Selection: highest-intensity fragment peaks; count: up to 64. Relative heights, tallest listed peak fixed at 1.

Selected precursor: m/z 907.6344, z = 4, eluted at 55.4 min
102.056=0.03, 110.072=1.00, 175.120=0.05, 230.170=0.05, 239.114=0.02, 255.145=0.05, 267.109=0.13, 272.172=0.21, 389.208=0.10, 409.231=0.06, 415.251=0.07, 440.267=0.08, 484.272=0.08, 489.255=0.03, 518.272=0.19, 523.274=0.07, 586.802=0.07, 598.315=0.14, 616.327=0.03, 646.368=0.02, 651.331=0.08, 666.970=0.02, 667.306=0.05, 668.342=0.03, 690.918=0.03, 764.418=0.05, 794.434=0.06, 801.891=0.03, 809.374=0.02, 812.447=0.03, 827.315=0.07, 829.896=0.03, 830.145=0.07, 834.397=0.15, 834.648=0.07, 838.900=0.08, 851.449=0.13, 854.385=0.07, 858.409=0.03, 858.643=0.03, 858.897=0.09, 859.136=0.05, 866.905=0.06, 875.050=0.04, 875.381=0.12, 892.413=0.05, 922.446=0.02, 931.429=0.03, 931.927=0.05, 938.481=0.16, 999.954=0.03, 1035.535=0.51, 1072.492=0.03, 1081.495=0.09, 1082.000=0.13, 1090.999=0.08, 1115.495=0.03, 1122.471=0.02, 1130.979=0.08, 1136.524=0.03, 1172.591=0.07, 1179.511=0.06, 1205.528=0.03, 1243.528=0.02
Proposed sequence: [TMT6plex]-ANS[Phospho]NLTLT[Phospho]DT[Phospho]EHENTETDHPSSLQNHPR, 55%; alternatively [TMT6plex]-ANS[Phospho]NLT[Phospho]LT[Phospho]DTEHENTETDHPSSLQNHPR, 25%; alternatively [TMT6plex]-ANS[Phospho]NLT[Phospho]LTDT[Phospho]EHENTETDHPSSLQNHPR, 20%
From protein: Teneurin-4 (Tenm4, Q3UHK6)
Residues: 148-175
Taxon: Mus musculus
Marked peaks (top candidate):
102.056=0.03 [immonium E], 110.072=1.00 [immonium H], 175.120=0.05 [y1+], 230.170=0.05 [cleaved tag], 239.114=0.02 [int(EH-CO)], 255.145=0.05 [y2-NH3+], 267.109=0.13 [int(EH)], 272.172=0.21 [y2+], 389.208=0.10 [?], 409.231=0.06 [y3+], 415.251=0.07 [b2+], 440.267=0.08 [?], 484.272=0.08 [b3-H3PO4+], 489.255=0.03 [?], 518.272=0.19 [y9++], 523.274=0.07 [y4+], 586.802=0.07 [y10++], 598.315=0.14 [b4-H3PO4+], 616.327=0.03 [?], 646.368=0.02 [?], 651.331=0.08 [y5+], 666.970=0.02 [y17+++], 667.306=0.05 [y17+++ isotope], 668.342=0.03 [?], 690.918=0.03 [?], 764.418=0.05 [y6+], 794.434=0.06 [?], 801.891=0.03 [?], 809.374=0.02 [b5+], 812.447=0.03 [b6-H3PO4+], 827.315=0.07 [?], 829.896=0.03 [?], 830.145=0.07 [?], 834.397=0.15 [?], 834.648=0.07 [?], 838.900=0.08 [?], 851.449=0.13 [y7+], 854.385=0.07 [?], 858.409=0.03 [?], 858.643=0.03 [?], 858.897=0.09 [?], 859.136=0.05 [?], 866.905=0.06 [y15++], 875.050=0.04 [?], 875.381=0.12 [?], 892.413=0.05 [b6-H2O+], 922.446=0.02 [?], 931.429=0.03 [y16++], 931.927=0.05 [y16++ isotope], 938.481=0.16 [y8+], 999.954=0.03 [y17++], 1035.535=0.51 [y9+], 1072.492=0.03 [?], 1081.495=0.09 [?], 1082.000=0.13 [?], 1090.999=0.08 [?], 1115.495=0.03 [?], 1122.471=0.02 [?], 1130.979=0.08 [?], 1136.524=0.03 [?], 1172.591=0.07 [y10+], 1179.511=0.06 [?], 1205.528=0.03 [?], 1243.528=0.02 [?]

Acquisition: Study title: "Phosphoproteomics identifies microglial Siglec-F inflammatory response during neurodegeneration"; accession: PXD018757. The origin of the sample is Mus musculus. Recorded for this sample: method: TMT labelled, phosphopeptide enrichment, LC-MS/MS. Enzyme used for proteolysis: trypsin. Fragmentation = HCD.